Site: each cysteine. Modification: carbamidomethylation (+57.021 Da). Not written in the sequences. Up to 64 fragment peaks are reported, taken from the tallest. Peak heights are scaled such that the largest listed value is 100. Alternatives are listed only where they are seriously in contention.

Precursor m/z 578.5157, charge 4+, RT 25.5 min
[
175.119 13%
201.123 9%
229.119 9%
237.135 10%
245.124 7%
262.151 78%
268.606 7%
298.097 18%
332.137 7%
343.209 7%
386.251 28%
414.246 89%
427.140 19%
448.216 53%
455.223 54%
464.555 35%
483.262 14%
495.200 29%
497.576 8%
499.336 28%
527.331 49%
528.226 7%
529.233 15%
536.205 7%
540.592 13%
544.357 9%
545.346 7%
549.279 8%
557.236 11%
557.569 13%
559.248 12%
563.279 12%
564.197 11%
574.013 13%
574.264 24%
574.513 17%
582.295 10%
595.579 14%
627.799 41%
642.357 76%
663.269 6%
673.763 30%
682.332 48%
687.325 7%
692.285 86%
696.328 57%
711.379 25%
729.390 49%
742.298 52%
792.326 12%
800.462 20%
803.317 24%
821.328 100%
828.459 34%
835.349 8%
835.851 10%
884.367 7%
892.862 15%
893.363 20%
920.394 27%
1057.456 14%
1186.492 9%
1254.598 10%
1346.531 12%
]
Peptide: RVSALN[+0.9840]SVHCEHVEDEGESR
Chance of being right: 0.99
Modifications: deamidation on N6; Elemental formula: C92H147N31O37S; Calculated mass: 2310.0295 Da; Precursor mass error: +1.8 ppm; Intensity explained: 88%; Bonds covered: 15 of 19; Protein match: Acetyl-CoA carboxylase 1 (ACACA, Q13085); Species: Homo sapiens; Residues whose order the peaks leave open: R1-S3, D15-E16, G17-E18
Assigned peaks:
* 821.328 = y7
* 414.246 = b4
* 692.285 = y6
* 262.151 = y2
* 642.357 = b6
* 696.328 = b12++
* 448.216 = y4
* 742.298 = y12++
* 527.331 = b5
* 729.390 = b7
* 627.799 = b11++
* 464.555 = b12+++
* 828.459 = b8
* 673.763 = y11++
* 495.200 = y12+++
* 386.251 = a4
* 499.336 = a5
* 920.394 = y8
* 711.379 = b7-H2O
* 803.317 = y7-H2O
* 574.264 = prec-NH3++++
* 800.462 = a8
* 893.363 = y15++ iso1
* 427.140 = internal HCE
* 298.097 = internal HC
* 574.513 = prec-NH3++++ iso1
* 529.233 = y9++
* 892.862 = y15++
* 595.579 = y15+++
* 483.262 = b9++
* 1057.456 = y9
* 175.119 = y1
* 540.592 = b14+++
* 557.569 = y14+++ iso1
* 574.013 = prec-H2O++++
* 559.248 = y5-H2O
* 563.279 = b10++
* 1346.531 = y11
* 557.236 = y14+++
* 564.197 = internal HCEH
* 1254.598 = b11
* 835.851 = y14++ iso1
* 237.135 = internal VH
* 1186.492 = y10
* 201.123 = internal LN[+0.9840]-CO
* 229.119 = internal LN[+0.9840]
* 835.349 = y14++
* 497.576 = b13+++
* 528.226 = y13+++
* 343.209 = b3
* 687.325 = b12-H2O++
* 245.124 = y2-NH3

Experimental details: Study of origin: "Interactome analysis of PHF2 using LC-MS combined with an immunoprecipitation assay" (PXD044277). Species: Homo sapiens. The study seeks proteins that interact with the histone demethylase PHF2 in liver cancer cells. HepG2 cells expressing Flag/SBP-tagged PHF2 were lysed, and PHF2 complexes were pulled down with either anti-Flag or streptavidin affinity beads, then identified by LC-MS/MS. Experimental condition: strain: HepG2; material: cells; genotype: overexpression of Flag/SBP-tagged PHF2; extract: streptavidin affinity pull-down; treatment: bait: Flag/SBP-PHF2. Digestion of the proteins employed trypsin. Setup: Q Exactive, HCD.